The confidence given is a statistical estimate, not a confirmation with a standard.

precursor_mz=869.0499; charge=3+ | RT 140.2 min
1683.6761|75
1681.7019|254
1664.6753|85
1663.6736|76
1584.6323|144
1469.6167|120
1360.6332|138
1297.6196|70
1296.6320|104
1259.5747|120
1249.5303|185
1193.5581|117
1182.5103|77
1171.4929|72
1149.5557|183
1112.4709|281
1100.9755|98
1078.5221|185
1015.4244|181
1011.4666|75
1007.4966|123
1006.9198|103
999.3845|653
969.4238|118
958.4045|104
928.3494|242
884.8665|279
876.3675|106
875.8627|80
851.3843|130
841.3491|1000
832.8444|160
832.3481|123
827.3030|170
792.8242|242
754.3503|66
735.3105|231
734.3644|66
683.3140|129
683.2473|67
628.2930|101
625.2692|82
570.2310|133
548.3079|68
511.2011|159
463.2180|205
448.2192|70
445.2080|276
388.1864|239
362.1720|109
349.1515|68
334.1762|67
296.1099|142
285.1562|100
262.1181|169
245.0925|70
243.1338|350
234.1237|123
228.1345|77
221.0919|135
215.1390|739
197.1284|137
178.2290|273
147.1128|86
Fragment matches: 147.11 is y1, 215.14 is a2, 221.09 is YG internal, 228.13 is IN internal, 234.12 is NF-CO internal, 243.13 is b2, 262.12 is NF internal, 285.16 is GIN internal, 296.11 is y2, 334.18 is IYG internal, 349.15 is NFS internal, 388.19 is b3-H2O, 445.21 is b4-H2O, 448.22 is YGIN internal, 463.22 is b4, 511.20 is y4, 570.23 is PN[Deamidated]GYH internal, 625.27 is y12++, 683.25 is y6, 683.31 is PN[Deamidated]GYHI internal, 735.31 is y14++, 792.82 is y15++, 827.30 is y8, 832.35 is y16-H2O++, 832.84 is y16-NH3++, 841.35 is y16++, 875.86 is y17-H2O++, 876.37 is y17-H2O++ iso1, 884.87 is y17++, 928.35 is y9, 958.40 is y18++, 999.38 is y10, 1015.42 is y19++, 1112.47 is y11, 1193.56 is b11, 1249.53 is y12, 1469.62 is y14, 1584.63 is y15, 1663.67 is y16-H2O, 1664.68 is y16-NH3, 1681.70 is y16
Rank 1: EIYGINFSPN[Deamidated]GYHIATGSGDNTC[Methylthio]K
Est. probability: 0.99
Mods: deamidation on N10 and methylthio (MMTS) blocking on C23 | Formula: C112H165N29O39S2 | Intensity explained: 76% | Bonds covered: 18 of 23 | Protein match: U4/U6 small nuclear ribonucleoprotein Prp4 (Prpf4, Q9DAW6) | Species: Mus musculus | Observed mass: 2604.128 Da

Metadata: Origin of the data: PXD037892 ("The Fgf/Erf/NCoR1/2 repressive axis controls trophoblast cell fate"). Species sampled: Mus musculus. Recorded for this sample: strain: TSGFP trophoblast stem cell line; material: trophoblast stem cells; genotype: Tbl1x-3xFlag overexpression; treatment: PD0325901; dose: 3 µM; extract: anti-FLAG co-immunoprecipitation of nuclear extract, on-bead digest; method: Orbitrap Fusion Lumos. Proteins were subjected to digestion with trypsin. Precursors were fragmented using HCD.